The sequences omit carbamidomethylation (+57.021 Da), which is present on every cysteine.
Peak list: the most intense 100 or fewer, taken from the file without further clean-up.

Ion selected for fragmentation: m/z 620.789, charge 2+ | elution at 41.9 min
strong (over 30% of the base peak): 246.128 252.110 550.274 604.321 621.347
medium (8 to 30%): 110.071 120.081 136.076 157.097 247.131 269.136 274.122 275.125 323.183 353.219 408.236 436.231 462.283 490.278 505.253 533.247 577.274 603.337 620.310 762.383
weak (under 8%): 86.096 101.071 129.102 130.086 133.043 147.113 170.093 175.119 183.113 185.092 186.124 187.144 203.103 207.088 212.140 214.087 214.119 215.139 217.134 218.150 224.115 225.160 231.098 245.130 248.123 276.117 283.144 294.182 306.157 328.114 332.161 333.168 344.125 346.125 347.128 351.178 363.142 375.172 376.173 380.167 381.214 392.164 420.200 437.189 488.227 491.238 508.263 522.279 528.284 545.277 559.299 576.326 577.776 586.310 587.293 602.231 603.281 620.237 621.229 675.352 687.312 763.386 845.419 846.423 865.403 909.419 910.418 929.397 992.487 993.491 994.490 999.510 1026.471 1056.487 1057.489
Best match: SPFM(+15.99)SFFYAK
P(correct): 99%
Mods: oxidation on M4
Chemical formula: C61H81N11O15S
Termini: one end was not made by the enzyme
Ions assigned:
120.081 imm(F)
129.102 y1-H2O
130.086 y1-NH3
136.076 imm(Y)
147.113 y1
157.097 a2
185.092 b2
218.150 y2
332.161 b3
381.214 y3
528.284 y4
545.277 y9-CH4SO(2+)
577.274 y9(2+)
577.776 y9(2+)+i
675.352 y5
762.383 y6
763.386 y6+i
845.419 y7-CH4SO
846.423 y7-CH4SO+i
909.419 y7
910.418 y7+i
992.487 y8-CH4SO
993.491 y8-CH4SO+i
994.490 y8-CH4SO+2i
1056.487 y8
1057.489 y8+i

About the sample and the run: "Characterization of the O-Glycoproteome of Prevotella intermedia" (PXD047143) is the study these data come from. Taxonomy: Prevotella intermedia ATCC 25611 = DSM 20706. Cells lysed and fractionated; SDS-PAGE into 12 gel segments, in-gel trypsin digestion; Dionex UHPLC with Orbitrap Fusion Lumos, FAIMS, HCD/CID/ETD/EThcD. Conditions of this sample: strain: ATCC 25611. Protease used: trypsin. Tandem mass spectra were obtained on Orbitrap Fusion Lumos.